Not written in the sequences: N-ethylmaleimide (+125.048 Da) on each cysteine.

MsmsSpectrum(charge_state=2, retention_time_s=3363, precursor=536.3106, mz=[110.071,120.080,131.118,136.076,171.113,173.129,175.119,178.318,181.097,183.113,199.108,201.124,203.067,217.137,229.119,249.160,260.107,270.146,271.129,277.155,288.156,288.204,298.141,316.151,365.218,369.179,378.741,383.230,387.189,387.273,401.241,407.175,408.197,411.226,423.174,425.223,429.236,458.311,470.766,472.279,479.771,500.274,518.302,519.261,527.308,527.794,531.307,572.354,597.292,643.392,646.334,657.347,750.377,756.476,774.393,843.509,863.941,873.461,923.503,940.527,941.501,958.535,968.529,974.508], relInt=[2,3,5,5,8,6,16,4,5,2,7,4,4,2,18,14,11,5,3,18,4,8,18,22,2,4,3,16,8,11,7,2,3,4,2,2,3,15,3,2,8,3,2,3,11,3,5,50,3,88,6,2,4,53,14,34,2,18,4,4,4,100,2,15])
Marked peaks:
175.119 → y1+
288.204 → y2+
387.273 → y3+
458.311 → y4+
572.354 → y5+
643.392 → y6+
756.476 → y7+
378.741 → y7++
843.509 → y8+
958.535 → y9+
479.771 → y9++
229.119 → b2+
316.151 → b3+
429.236 → b4+
500.274 → b5+
940.527 → y9-H2O+
941.501 → y9-NH3+
470.766 → y9-H2O++
298.141 → b3-H2O+
411.226 → b4-H2O+
597.292 → b6-NH3+
201.124 → a2+
288.156 → a3+
401.241 → a4+
472.279 → a5+
527.308 → prec-H2O++
171.113 → internal AV
203.067 → internal DS
387.189 → internal DSLA
Peptide candidates: {"LDSLANAVIR": 0.99}
Modified residues: none | Calculated monoisotopic mass: 1070.6084 Da | Precursor neutral mass: 1070.607 Da

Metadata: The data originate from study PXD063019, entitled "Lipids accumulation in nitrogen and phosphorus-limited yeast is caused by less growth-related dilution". Species in the dataset: Yarrowia lipolytica and Rhodotorula toruloides. Conditions of this sample: strain: IFO0880; material: cells; method: label-free data-dependent acquisition, Orbitrap Fusion Lumos. The peptides result from digestion with trypsin. Peptides were fragmented with HCD.